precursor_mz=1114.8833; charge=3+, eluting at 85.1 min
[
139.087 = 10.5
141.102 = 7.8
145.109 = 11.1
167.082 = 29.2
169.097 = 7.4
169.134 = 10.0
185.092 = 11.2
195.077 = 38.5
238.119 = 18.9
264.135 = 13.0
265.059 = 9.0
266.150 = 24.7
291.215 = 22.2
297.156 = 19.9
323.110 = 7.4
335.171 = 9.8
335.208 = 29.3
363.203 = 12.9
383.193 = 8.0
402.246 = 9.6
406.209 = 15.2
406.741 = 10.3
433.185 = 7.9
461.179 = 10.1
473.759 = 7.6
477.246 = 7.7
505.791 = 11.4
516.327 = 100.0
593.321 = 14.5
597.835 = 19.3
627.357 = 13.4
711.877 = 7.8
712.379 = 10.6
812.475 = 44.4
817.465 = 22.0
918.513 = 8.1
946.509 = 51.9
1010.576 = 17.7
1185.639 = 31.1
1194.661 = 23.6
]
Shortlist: {"[+144.1021]-AAEEK[+144.1021]EPAAPAS[+79.9663]PAPS[+79.9663]PVPSPTPAQPQK[+144.1021]": "90%"}
Mods: an iTRAQ 4-plex tag on the N-terminus, an iTRAQ 4-plex tag on K5, phosphorylation on S12, phosphorylation on S16 and an iTRAQ 4-plex tag on K28; Elemental formula: C133[13C]9H230N35[15N]3O50P2; Calculated mass: 3341.6311 Da; Error: -0.9 ppm; Explained intensity: 76%; Backbone bonds with an ion: 8 of 27; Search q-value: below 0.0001; Precursor neutral mass: 3341.628 Da
Identified fragments:
[
139.087 = 10.5 n/a
141.102 = 7.8 internal PA-CO
145.109 = 11.1 cleaved tag
167.082 = 29.2 internal PS-H2O
169.097 = 7.4 internal PA
169.134 = 10.0 n/a
185.092 = 11.2 internal PS
195.077 = 38.5 n/a
238.119 = 18.9 n/a
264.135 = 13.0 n/a
265.059 = 9.0 internal S[+79.9663]P
266.150 = 24.7 internal PAP
291.215 = 22.2 y1
297.156 = 19.9 internal PAQ
323.110 = 7.4 n/a
335.171 = 9.8 n/a
335.208 = 29.3 n/a
363.203 = 12.9 n/a
383.193 = 8.0 internal PSPT
402.246 = 9.6 y2-NH3
406.209 = 15.2 n/a
406.741 = 10.3 y6²⁺
433.185 = 7.9 n/a
461.179 = 10.1 internal PS[+79.9663]PV
473.759 = 7.6 b6²⁺
477.246 = 7.7 n/a
505.791 = 11.4 y8²⁺
516.327 = 100.0 y3
593.321 = 14.5 b9²⁺
597.835 = 19.3 y10²⁺
627.357 = 13.4 y4-NH3
711.877 = 7.8 b12-H3PO4²⁺
712.379 = 10.6 b12-H3PO4²⁺ M+1
812.475 = 44.4 y6
817.465 = 22.0 b5
918.513 = 8.1 a6
946.509 = 51.9 b6
1010.576 = 17.7 y8
1185.639 = 31.1 b9
1194.661 = 23.6 y10
]

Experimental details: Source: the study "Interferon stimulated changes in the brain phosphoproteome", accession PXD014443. Sample species: Mus musculus. The sample: material: primary astrocytes; extract: singly phosphorylated peptides; fraction: 2. The enzyme used for digestion was trypsin. These spectra were measured on Q Exactive.